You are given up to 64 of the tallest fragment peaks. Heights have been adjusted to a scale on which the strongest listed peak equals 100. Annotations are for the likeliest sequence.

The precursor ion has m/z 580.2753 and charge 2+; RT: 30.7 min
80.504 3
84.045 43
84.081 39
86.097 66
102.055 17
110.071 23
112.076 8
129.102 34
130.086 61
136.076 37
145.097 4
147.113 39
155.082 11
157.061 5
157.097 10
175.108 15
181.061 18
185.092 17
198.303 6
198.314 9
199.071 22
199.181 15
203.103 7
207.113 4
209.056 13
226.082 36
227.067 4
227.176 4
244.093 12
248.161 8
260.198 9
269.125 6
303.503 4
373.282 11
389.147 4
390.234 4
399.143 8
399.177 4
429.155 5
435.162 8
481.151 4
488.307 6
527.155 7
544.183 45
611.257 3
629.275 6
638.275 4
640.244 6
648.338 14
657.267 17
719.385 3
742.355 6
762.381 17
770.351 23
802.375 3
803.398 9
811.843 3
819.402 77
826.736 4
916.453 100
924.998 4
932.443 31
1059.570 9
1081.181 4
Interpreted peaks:
  147.11 y(1) +K
  260.20 y(2) +I
  373.28 y(3) +L
  488.31 y(4) +D
  648.34 y(5) +C[+57.0215]
  762.38 y(6) +N
  819.40 y(7) +G
  916.45 y(8) +P
  244.09 b(2) +EN
  129.10 y(1)-18
  130.09 y(1)-17
  802.38 y(7)-17
  226.08 b(2)-18
  227.07 b(2)-17
  102.06 a(1)
  155.08 internal PG
  199.18 internal LI-28
  227.18 internal LI
  269.13 internal NPG
  389.15 internal C[+57.0215]DL
  429.16 internal PGNC[+57.0215]
  544.18 internal PGNC[+57.0215]D
  657.27 internal PGNC[+57.0215]DL
  84.05 E-18 immonium
  84.08 K-17 immonium
  86.10 L/I immonium
Peptide call: ENPGNC[+57.0215]DLIK - secure, 99%
Mods: carbamidomethylation on C6
Molecular formula: C47H78N14O18S
Mass error: +1.8 ppm
Share of listed intensity explained: 66%
Bond coverage: 8 of 9
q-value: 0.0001
From protein: Glycos_transf_1 domain-containing protein (A0A5K4F0U1)
Species: Schistosoma mansoni
Observed mass: 1158.536 Da

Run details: The sample analysed here came from Schistosoma mansoni. Recorded for this sample: material: esophageal fragment; time: adult, 45 days after mouse infection. The peptides result from digestion with trypsin.